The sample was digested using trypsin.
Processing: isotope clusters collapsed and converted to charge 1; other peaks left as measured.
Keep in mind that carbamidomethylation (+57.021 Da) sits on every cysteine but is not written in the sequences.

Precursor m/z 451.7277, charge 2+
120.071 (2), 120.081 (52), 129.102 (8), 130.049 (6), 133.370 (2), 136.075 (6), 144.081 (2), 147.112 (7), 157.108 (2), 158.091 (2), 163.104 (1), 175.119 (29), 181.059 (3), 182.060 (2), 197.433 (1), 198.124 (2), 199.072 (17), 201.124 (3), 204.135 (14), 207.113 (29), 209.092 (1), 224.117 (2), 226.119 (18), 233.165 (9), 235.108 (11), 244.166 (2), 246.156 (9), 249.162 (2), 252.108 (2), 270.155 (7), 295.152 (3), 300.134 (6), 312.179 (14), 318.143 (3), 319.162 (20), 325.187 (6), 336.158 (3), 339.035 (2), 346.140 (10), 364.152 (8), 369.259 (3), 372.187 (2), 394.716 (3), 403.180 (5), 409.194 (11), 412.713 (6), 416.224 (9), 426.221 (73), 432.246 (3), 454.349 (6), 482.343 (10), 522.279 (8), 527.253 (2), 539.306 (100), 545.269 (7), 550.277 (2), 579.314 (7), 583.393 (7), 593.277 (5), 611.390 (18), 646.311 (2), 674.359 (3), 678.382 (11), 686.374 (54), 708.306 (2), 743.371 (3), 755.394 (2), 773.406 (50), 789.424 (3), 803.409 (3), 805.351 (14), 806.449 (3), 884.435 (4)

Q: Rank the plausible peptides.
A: [Acetyl]-SSFINHR (firm)

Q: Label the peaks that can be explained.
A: y1 = 175.119; y2 = 312.179; y3 = 426.221; y4 = 539.306; y4++ = 270.155; y5 = 686.374; y6 = 773.406; b1 = 130.049; b3 = 364.152; y1-H2O = 157.108; y1-NH3 = 158.091; y2-NH3 = 295.152; y3-NH3 = 409.194; y4-NH3 = 522.279; y6-H2O = 755.394; b2-H2O = 199.072; b3-H2O = 346.140; a3 = 336.158; internal SF-CO = 207.113; internal SF = 235.108; internal NH = 252.108; imm(F) = 120.081

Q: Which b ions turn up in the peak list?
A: b1 and b3.

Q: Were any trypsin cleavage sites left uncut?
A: None were missed.

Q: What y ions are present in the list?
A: y1, y2, y3, y4, y5 and y6.